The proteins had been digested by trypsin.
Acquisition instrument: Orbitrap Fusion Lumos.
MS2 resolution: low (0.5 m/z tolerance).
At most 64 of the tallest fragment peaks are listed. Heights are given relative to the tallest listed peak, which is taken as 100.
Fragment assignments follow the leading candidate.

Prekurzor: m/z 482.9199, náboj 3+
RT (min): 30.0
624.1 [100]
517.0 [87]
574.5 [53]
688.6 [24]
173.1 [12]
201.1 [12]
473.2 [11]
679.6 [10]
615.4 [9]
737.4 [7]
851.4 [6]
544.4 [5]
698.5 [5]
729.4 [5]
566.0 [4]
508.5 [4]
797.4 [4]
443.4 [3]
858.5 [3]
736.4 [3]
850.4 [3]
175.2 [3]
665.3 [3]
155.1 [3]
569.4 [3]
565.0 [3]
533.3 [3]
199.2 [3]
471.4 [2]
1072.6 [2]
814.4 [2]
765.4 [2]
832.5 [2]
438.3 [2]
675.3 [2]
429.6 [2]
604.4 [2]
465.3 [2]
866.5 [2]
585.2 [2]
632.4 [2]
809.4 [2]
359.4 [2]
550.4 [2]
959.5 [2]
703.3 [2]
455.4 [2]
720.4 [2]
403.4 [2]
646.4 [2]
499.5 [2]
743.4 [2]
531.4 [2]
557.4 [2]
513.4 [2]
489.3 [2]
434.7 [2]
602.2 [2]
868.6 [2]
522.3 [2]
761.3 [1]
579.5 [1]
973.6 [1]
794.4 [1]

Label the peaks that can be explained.
175.2 (y1 +R), 473.2 (y4 +NAL), 544.4 (y5 +A), 615.4 (y6 +A), 729.4 (y7 +N), 517.0 (y9 2+ +FR), 574.5 (y10 2+ +D), 624.1 (y11 2+ +V), 688.6 (y12 2+ +E), 201.1 (b2 +AE), 832.5 (b7), 679.6 (y12-H2O 2+), 814.4 (b7-H2O), 173.1 (a2)

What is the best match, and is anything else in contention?
AEVDFRNAANALR (confidence 0.99)

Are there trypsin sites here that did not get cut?
1, located after R6.

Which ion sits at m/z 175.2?
m/z 175.2 is assigned as y1, that is, the last residue (R), charge 1+.